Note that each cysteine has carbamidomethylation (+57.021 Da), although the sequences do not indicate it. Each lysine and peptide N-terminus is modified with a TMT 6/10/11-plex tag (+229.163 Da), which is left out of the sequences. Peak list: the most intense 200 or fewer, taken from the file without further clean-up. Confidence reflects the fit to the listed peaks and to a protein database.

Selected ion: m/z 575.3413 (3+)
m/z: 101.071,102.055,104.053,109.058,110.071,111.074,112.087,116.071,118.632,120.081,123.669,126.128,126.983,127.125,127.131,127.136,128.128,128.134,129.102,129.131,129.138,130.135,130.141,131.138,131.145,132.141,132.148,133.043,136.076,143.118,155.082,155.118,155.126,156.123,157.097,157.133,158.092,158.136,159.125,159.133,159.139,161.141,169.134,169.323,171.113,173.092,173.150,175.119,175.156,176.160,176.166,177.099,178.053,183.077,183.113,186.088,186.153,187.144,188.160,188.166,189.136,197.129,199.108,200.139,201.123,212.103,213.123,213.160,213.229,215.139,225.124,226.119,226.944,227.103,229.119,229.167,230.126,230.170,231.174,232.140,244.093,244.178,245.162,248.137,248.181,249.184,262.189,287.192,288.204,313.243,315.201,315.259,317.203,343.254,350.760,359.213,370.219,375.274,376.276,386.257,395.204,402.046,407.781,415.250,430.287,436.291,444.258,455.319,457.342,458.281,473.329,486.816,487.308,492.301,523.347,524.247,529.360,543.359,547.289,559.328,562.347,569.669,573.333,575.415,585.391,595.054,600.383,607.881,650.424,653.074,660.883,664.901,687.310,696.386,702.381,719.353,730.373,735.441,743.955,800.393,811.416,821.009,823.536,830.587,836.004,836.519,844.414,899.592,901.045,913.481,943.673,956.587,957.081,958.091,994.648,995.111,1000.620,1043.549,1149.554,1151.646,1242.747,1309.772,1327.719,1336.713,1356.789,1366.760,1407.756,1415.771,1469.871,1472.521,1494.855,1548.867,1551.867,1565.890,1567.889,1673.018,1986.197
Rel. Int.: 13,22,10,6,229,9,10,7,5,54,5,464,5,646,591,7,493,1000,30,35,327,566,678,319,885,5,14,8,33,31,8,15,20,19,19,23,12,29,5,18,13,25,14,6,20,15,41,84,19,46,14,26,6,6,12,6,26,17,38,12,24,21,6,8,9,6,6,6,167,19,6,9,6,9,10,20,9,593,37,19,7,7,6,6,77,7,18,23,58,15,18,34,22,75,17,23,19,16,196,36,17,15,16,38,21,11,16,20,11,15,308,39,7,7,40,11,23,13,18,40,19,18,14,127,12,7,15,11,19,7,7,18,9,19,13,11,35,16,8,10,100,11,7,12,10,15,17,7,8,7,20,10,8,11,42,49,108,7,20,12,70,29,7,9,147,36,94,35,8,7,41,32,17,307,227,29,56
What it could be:
  GQWENKFK - 90%
PTMs: only the fixed ones | Formula: C72[13C]12H129N16[15N]3O19 | Calculated monoisotopic mass: 1723.0026 Da | Precursor mass error: -0.3 ppm | Bonds covered: 7 of 7 | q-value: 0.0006
Peak labels: 101.071 (imm Q), 102.055 (imm E), 120.081 (imm F), 126.128 (reporter), 127.125 (reporter), 127.131 (reporter), 127.136 (reporter), 128.128 (reporter), 128.134 (reporter), 129.131 (reporter), 129.138 (reporter), 130.135 (reporter), 130.141 (reporter), 131.138 (reporter), 131.145 (reporter), 132.141 (reporter iso1), 132.148 (reporter iso1), 230.170 (whole tag), 231.174 (whole tag iso1), 287.192 (b1), 376.276 (y1), 415.250 (b2), 523.347 (y2), 562.347 (y5²⁺), 569.669 (precursor-NH3³⁺), 573.333 (a3), 702.381 (a4), 730.373 (b4), 844.414 (b5), 994.648 (y4), 1309.772 (y6)

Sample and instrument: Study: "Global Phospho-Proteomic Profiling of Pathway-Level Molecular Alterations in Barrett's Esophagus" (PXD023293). The sample under study is from Homo sapiens. The digesting enzyme was trypsin. Analysis was carried out on Q Exactive HF-X. Charge deconvolution was applied to those fragments whose charge was readable.